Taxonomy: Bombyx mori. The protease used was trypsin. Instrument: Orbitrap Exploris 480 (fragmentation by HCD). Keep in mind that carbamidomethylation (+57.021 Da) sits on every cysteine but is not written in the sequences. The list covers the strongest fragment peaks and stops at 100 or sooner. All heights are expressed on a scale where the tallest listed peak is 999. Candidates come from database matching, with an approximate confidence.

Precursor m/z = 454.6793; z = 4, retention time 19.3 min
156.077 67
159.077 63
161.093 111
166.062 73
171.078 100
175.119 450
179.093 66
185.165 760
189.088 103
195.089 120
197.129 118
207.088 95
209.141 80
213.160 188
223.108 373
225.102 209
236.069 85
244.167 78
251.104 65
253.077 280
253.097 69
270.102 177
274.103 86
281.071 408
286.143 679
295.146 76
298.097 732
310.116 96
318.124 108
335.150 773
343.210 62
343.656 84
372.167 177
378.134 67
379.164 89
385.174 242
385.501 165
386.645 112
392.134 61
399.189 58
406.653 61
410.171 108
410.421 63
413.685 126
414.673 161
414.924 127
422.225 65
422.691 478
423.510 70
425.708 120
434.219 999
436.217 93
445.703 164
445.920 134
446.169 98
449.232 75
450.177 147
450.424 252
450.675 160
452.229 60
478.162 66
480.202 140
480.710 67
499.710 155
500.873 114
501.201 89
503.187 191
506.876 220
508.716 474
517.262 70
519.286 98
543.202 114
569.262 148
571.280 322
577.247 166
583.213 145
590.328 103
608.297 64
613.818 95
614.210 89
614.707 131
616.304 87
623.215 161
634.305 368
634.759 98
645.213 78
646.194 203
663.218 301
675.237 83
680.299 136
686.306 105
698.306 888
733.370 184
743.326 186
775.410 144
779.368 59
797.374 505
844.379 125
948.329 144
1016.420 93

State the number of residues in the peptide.
15 amino acid residues.

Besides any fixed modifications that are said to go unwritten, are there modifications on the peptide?
No reportable modification.

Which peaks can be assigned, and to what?
y(1) +R = 175.119 | y(2) +C = 335.150 | y(3) +V = 434.219 | y(4) +H = 571.280 | y(4)^2+ = 286.143 | y(5) +D = 686.306 | y(5)^2+ = 343.656 | y(6) +G = 743.326 | y(6)^2+ = 372.167 | y(7) +T = 844.379 | y(7)^2+ = 422.691 | y(8)^2+ +D = 480.202 | y(9) +G = 1016.420 | y(9)^2+ = 508.716 | y(10)^2+ +H = 577.247 | y(11)^2+ +D = 634.759 | y(11)^3+ = 423.510 | y(13)^3+ +SY = 506.876 | y(14)^4+ +H = 414.673 | b(2) +CH = 298.097 | b(5) +SYD = 663.218 | b(11)^2+ = 623.215 | y(2)-NH3 = 318.124 | y(7)-H2O^2+ = 413.685 | y(9)-H2O^2+ = 499.710 | b(5)-H2O = 645.213 | b(11)-H2O^2+ = 614.210 | a(2) = 270.102 | prec-H2O^4+ = 450.177 | prec-NH3^4+ = 450.424 | int TG = 159.077 | int HG = 195.089 | int SY-CO = 223.108 | int SY = 251.104 | int GDT = 274.103 | int DHG = 310.116 | int HSYD = 503.187 | y(14)^4+ M+1 = 414.924 | prec-NH3^4+ M+1 = 450.675 | b(11)-H2O^2+ M+1 = 614.707

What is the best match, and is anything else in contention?
1. CHSYDHGDTGDHVCR - 99%